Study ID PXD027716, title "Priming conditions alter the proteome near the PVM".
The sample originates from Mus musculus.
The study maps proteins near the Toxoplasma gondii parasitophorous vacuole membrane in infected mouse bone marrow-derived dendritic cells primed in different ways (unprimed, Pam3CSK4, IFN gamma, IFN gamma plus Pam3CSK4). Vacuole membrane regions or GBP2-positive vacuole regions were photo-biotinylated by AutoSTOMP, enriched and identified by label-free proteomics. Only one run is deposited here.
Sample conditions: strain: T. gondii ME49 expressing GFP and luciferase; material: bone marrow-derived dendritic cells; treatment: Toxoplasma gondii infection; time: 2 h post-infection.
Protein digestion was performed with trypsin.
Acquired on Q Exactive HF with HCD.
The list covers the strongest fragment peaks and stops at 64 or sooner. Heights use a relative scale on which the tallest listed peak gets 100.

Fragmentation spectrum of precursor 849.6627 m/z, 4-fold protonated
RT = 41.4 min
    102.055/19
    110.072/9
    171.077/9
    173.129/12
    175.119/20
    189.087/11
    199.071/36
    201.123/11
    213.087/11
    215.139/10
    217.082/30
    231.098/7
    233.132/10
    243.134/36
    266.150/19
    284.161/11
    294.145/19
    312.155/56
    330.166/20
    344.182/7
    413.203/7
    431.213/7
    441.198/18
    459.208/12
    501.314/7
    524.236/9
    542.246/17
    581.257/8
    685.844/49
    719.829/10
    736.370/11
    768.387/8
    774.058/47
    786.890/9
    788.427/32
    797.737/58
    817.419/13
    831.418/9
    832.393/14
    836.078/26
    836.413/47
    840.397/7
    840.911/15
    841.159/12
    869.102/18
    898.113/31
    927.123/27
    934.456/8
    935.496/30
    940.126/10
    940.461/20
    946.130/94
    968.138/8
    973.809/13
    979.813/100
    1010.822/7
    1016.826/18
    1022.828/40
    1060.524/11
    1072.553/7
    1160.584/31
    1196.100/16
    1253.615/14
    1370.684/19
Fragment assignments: 175.119: y(1) +R; 501.314: y(4) +NVL; 788.427: y(7) +GTE; 935.496: y(8) +F; 1072.553: y(9) +H; 1370.684: y(12) +PNS; 685.844: y(12)(2+); 736.370: y(13)(2+) +T; 786.890: y(14)(2+) +T; 1160.584: y(20)(2+); 774.058: y(20)(3+); 1196.100: y(21)(2+) +A; 797.737: y(21)(3+); 1253.615: y(22)(2+) +D; 836.078: y(22)(3+); 869.102: y(23)(3+) +V; 898.113: y(24)(3+) +S; 927.123: y(25)(3+) +S; 946.130: y(26)(3+) +G; 979.813: y(27)(3+) +T; 1022.828: y(28)(3+) +E; 1060.524: y(29)(3+) +L; 217.082: b(2) +ES; 330.166: b(3) +L; 459.208: b(4) +E; 199.071: b(2)-H2O; 312.155: b(3)-H2O; 441.198: b(4)-H2O; 542.246: b(5)-H2O; 102.055: a(1); 189.087: a(2); 431.213: a(4); 173.129: int(SL-CO); 201.123: int(SL); 213.087: int(ET-H2O); 215.139: int(LE-CO); 231.098: int(ET); 243.134: int(LE); 266.150: int(APP); 344.182: int(LET); 110.072: Imm-H; 836.413: y(22)(3+) isotope
Ranked matches:
#1 ESLETGSSVDAPPRPYHTTPNSHFGTENVLR - 0.99
Formula: C146H223N43O51
Calculated mass: 3394.6178 Da
Precursor error: +1.1 ppm
Explained intensity: 82%
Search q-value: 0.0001
Protein: Extended synaptotagmin-1 (Esyt1, Q3U7R1)
Order taken from the database: E1-S2, P12-H17, P20-S22, G25-E27, N28-L30